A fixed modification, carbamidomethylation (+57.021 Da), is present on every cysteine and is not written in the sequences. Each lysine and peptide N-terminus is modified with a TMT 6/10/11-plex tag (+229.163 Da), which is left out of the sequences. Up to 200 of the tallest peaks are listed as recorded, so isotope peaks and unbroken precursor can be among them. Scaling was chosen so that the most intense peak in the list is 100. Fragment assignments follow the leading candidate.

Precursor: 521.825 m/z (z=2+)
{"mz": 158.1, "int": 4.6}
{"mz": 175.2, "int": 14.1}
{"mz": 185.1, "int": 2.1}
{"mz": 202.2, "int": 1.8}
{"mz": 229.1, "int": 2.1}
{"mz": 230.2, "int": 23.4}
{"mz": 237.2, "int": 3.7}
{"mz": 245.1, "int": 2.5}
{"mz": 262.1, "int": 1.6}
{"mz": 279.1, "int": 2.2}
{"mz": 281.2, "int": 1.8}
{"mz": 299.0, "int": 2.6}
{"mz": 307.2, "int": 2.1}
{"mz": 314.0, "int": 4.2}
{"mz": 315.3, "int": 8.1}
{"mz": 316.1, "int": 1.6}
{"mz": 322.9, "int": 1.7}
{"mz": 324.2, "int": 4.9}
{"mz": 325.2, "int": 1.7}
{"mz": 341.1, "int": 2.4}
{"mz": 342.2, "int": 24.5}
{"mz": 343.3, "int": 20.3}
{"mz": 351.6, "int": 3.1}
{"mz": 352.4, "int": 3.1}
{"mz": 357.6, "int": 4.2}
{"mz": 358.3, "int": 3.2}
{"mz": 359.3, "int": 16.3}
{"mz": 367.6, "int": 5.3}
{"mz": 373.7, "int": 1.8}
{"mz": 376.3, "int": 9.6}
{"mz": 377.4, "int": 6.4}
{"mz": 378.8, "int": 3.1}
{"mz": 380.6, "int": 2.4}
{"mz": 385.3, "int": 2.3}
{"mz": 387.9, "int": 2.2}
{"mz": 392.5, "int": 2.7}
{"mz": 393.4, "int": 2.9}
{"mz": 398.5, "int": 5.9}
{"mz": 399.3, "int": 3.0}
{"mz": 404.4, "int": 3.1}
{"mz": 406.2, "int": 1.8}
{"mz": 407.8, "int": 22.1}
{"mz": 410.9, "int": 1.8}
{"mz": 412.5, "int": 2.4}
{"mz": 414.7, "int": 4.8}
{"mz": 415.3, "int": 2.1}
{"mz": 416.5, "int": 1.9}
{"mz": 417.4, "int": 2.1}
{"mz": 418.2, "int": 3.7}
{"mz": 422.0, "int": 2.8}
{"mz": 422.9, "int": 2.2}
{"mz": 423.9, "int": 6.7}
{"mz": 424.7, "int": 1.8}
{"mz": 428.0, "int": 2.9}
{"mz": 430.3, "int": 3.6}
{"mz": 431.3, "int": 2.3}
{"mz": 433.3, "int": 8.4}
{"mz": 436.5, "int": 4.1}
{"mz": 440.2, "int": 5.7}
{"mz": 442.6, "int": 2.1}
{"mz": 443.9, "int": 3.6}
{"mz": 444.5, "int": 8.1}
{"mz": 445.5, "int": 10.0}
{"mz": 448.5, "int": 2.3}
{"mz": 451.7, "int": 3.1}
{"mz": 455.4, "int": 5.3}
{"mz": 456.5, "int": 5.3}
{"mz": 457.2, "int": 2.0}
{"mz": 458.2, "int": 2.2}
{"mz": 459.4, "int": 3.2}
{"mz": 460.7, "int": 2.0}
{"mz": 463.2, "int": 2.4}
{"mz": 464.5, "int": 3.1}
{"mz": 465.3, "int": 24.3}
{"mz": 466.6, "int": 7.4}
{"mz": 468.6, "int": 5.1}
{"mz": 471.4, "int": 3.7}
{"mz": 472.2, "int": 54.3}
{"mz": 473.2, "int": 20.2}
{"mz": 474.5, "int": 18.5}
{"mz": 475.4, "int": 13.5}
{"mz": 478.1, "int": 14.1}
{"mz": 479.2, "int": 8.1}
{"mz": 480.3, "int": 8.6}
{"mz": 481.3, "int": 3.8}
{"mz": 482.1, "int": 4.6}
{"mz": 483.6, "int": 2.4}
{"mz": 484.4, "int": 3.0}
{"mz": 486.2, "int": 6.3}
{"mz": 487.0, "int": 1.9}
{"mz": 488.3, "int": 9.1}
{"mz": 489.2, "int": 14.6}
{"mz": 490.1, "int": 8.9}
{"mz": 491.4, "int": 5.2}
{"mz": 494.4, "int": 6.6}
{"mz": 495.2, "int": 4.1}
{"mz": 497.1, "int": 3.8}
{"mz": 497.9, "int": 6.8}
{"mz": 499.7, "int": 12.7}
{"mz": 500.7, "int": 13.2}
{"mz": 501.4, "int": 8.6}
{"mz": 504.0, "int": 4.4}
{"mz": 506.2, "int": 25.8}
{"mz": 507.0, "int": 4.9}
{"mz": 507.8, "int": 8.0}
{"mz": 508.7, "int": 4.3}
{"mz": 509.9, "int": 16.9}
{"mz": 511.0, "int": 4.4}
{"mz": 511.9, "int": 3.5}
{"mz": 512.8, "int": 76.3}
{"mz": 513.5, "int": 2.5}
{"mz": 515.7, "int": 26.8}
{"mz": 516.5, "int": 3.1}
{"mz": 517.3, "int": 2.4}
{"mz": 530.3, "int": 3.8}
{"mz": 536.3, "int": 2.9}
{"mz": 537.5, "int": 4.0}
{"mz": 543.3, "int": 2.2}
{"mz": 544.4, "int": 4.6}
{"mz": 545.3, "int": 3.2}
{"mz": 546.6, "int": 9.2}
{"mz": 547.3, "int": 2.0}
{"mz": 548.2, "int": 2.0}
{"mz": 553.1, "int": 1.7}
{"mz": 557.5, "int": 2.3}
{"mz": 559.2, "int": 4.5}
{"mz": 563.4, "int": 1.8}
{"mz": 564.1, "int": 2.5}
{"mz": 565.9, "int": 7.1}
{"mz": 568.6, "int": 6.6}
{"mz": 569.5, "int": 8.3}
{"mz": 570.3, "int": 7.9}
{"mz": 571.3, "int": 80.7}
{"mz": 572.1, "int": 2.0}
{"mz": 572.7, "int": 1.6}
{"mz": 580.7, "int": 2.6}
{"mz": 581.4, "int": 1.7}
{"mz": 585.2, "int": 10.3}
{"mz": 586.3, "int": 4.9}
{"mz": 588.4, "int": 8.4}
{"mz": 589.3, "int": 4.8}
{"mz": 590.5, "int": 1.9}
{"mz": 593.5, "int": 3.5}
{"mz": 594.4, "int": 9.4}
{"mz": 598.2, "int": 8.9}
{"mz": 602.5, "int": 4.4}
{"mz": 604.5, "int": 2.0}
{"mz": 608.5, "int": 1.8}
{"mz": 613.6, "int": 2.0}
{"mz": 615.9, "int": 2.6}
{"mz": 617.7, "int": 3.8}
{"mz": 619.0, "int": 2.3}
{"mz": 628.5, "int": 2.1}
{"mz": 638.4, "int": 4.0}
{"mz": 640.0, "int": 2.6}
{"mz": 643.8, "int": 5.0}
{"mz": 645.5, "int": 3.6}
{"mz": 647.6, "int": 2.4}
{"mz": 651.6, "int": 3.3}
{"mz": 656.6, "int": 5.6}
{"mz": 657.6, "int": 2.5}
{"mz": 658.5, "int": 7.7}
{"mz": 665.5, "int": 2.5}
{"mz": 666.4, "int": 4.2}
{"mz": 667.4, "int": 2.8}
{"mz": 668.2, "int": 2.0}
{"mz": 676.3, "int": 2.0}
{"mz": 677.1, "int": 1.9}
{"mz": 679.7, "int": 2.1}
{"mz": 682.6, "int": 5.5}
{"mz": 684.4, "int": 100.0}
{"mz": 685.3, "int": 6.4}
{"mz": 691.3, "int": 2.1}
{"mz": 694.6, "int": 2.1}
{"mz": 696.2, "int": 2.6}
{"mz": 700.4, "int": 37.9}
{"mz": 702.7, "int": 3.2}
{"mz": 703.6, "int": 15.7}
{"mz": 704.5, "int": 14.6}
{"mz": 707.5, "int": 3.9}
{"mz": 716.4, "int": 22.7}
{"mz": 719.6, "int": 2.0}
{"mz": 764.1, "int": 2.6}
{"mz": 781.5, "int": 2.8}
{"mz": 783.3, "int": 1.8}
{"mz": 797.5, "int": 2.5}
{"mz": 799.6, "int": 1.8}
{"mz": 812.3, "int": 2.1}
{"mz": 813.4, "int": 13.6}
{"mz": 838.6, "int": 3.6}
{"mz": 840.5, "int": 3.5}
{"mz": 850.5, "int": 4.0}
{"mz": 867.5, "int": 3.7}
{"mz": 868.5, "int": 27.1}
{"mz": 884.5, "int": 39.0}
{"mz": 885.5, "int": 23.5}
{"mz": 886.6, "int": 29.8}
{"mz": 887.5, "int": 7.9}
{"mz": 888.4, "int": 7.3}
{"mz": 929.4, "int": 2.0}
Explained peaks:
175.2: y1
359.3: y3
700.4: y6
684.4: b4
781.5: b5
868.5: b6
342.2: y3-NH3
666.4: b4-H2O
850.5: b6-H2O
315.3: a1
472.2: y4 or b2
571.3: y5 or b3
512.8: prec-H2O²⁺
685.3: b4 iso1
Sequence: LEVIPSR (prob. 75%); else LLDSLPR (prob. 5%)

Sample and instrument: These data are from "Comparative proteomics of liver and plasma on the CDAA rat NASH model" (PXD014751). Taxon: Rattus norvegicus. For digestion, trypsin was used. Acquisition: CID on Orbitrap Fusion Lumos. Low-resolution MS/MS; allow 0.5 m/z on fragment masses.